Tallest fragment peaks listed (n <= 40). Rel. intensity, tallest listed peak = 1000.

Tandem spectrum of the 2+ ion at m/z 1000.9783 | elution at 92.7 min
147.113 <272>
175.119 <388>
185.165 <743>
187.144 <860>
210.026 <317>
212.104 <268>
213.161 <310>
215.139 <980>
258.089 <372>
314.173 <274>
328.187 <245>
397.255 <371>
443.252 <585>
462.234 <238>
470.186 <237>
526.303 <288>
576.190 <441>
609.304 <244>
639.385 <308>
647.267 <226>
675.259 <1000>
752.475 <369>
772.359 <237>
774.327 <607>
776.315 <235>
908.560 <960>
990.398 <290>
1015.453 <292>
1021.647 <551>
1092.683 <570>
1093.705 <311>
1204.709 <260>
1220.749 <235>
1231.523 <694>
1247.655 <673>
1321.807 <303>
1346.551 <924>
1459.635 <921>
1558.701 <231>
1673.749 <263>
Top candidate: TLLDVLDSENEYFEASR
ID confidence: almost certain, 99%
Theoretical neutral mass: 1999.9375 Da
Mass error: +2.3 ppm
Peaks accounted for:
ion	m/z
y1	175.119
a2	187.144
b2	215.139
internal LDV	328.187
b4	443.252
y4	462.234
y5	609.304
y6	772.359
y8	1015.453
y10	1231.523
y11	1346.551
y12	1459.635
y13	1558.701
y14	1673.749

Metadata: Protease used: trypsin. The measurements used Q Exactive HF-X as the mass spectrometer and HCD for fragmentation.